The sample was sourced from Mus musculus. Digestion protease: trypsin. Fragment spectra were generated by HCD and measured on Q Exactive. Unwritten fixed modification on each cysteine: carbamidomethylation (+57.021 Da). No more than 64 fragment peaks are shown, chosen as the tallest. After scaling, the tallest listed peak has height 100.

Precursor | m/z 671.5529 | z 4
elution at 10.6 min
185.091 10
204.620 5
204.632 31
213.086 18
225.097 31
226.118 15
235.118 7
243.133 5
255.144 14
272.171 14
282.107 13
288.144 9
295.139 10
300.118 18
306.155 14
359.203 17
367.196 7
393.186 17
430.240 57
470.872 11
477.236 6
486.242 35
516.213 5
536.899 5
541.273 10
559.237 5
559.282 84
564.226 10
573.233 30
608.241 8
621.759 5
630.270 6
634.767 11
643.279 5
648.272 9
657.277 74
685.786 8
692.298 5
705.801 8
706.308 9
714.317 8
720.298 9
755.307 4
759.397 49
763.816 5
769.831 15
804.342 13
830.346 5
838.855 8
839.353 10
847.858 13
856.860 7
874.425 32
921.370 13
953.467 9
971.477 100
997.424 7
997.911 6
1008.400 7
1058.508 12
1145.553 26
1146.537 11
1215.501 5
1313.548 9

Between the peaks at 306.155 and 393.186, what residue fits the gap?
The spacing comes out at 87.031. That corresponds to serine (S), residue mass 87.032.

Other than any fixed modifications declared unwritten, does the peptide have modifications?
None.

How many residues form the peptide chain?
26 residues long.

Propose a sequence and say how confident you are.
* APHSPESPGHSDNPQSSPDSLEASPR	99%

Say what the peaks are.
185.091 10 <SP internal>
204.620 5 <?>
204.632 31 <?>
213.086 18 <PD internal>
225.097 31 <HS internal>
226.118 15 <PQ internal>
235.118 7 <PH internal>
243.133 5 <LE internal>
255.144 14 <y2-NH3>
272.171 14 <y2>
282.107 13 <SPD-H2O internal>
288.144 9 <b3-H2O>
295.139 10 <?>
300.118 18 <SPD internal>
306.155 14 <b3>
359.203 17 <y3>
367.196 7 <?>
393.186 17 <b4>
430.240 57 <y4>
470.872 11 <b14(3+)>
477.236 6 <y9-H2O(2+)>
486.242 35 <y9(2+)>
516.213 5 <?>
536.899 5 <?>
541.273 10 <y5-H2O>
559.237 5 <?>
559.282 84 <y5>
564.226 10 <?>
573.233 30 <?>
608.241 8 <PGHSDN internal>
621.759 5 <?>
630.270 6 <?>
634.767 11 <?>
643.279 5 <?>
648.272 9 <b13-H2O(2+)>
657.277 74 <b13(2+)>
685.786 8 <?>
692.298 5 <?>
705.801 8 <b14(2+)>
706.308 9 <b7>
714.317 8 <?>
720.298 9 <?>
755.307 4 <?>
759.397 49 <y7>
763.816 5 <?>
769.831 15 <b15(2+)>
804.342 13 <b16-H2O(2+)>
830.346 5 <?>
838.855 8 <?>
839.353 10 <?>
847.858 13 <b17-H2O(2+)>
856.860 7 <b17(2+)>
874.425 32 <y8>
921.370 13 <?>
953.467 9 <y9-H2O>
971.477 100 <y9>
997.424 7 <b20-H2O(2+)>
997.911 6 <b20-NH3(2+)>
1008.400 7 <?>
1058.508 12 <y10>
1145.553 26 <?>
1146.537 11 <?>
1215.501 5 <?>
1313.548 9 <b13>

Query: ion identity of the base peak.
That peak, m/z 971.477, is y9: the last 9 residues (PDSLEASPR), charge 1+.

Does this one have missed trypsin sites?
The peptide contains none.

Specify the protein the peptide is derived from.
PGC-1 and ERR-induced regulator in muscle protein 1 (Perm1, Q149B8), residues 153 to 178.

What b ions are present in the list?
b3, b4, b7, b13, b14, b15 and b17.